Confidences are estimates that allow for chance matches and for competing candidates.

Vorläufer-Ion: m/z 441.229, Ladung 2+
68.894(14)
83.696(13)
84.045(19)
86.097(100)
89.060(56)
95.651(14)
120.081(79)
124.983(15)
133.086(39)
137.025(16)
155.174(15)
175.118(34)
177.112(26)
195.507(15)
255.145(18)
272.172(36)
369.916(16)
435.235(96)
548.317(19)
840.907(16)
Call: EGFIYPR (98%)
Mods: none | Chemical formula: C42H60N10O11 | Share of listed intensity explained: 61% | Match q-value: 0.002 | Neutral mass: 880.443 Da | Specificity: one end was not made by the enzyme | Order not fixed by the main ion series: E1-F3
Fragment annotation: 84.045 = E-H2O immonium | 86.097 = L/I immonium | 120.081 = F immonium | 175.118 = y1 | 255.145 = y2-NH3 | 272.172 = y2 | 435.235 = y3 | 548.317 = y4

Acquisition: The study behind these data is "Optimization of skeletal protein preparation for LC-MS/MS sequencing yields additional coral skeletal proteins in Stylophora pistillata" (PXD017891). The sample was sourced from Stylophora pistillata. Recorded for this sample: material: skeleton organic matrix; extract: water-insoluble organic matrix (ISOM). Cleaved with trypsin. Source instrument: Orbitrap Fusion Lumos.